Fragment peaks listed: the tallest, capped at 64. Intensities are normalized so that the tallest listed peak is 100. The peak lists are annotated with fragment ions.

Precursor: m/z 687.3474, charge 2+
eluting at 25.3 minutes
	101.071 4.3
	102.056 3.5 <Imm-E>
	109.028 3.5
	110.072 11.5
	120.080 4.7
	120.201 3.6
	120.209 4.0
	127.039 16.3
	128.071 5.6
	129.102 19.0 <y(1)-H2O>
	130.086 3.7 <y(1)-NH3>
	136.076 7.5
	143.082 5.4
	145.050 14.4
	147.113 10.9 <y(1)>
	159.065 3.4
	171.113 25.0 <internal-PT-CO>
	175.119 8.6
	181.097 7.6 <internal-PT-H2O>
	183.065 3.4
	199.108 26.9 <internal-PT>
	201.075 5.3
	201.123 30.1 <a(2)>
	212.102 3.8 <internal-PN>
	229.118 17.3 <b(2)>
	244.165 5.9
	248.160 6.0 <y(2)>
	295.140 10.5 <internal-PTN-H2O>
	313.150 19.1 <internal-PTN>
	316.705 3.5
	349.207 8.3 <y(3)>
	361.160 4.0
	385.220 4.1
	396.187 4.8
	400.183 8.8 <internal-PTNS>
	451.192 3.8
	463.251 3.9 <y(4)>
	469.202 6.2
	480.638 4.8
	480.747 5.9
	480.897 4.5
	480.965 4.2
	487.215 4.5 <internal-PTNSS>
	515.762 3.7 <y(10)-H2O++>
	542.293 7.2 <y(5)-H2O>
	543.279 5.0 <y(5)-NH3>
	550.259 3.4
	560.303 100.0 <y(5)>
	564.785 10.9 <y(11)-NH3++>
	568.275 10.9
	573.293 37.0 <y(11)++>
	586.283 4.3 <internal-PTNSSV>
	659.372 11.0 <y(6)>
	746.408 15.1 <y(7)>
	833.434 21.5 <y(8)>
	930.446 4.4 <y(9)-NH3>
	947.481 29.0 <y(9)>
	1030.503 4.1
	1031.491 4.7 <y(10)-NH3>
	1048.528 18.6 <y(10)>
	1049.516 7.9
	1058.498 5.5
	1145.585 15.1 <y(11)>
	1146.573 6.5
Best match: VEPTNSSVPNTTK (0.99)
Explained intensity: 72%

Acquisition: Organism(s): Drosophila melanogaster. The sample was digested using trypsin. Mass spectrometer: Q Exactive. Fragmentation method: HCD.